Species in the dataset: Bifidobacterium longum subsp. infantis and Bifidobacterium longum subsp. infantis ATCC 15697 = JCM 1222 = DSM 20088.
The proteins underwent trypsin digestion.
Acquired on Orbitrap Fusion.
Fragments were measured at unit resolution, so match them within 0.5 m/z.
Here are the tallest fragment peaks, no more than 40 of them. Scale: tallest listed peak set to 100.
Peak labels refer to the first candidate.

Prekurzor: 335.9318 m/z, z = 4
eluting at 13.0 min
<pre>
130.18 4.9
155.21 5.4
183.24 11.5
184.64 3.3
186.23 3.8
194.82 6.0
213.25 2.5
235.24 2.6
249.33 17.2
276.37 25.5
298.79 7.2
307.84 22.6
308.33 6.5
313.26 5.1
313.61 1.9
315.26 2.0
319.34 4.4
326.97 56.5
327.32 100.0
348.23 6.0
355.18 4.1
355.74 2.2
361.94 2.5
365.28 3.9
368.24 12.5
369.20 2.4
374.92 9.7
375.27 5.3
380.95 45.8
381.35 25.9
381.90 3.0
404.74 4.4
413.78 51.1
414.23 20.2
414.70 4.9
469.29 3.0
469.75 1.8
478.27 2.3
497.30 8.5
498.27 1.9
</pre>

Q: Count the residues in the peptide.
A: 12 residues in total.

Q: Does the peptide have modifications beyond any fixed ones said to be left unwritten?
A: Nope.

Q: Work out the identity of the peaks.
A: 413.78 is y7++, 380.95 is y10+++, 276.37 is y7+++, 307.84 is y5++, 368.24 is b4-H2O, 497.30 is b5-H2O, 365.28 is y6++, 478.27 is y8++, 498.27 is b5-H2O iso1

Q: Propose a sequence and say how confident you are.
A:
  EAGKEPDPEIKK | 0.99

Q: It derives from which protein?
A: Formate acetyltransferase (Blon_1715, B7GSW1, Bifidobacterium longum), residues 145 to 156.

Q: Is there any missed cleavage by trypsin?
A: 2, namely after K4 and K11.

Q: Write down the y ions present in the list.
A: y5, y6, y7, y8 and y10.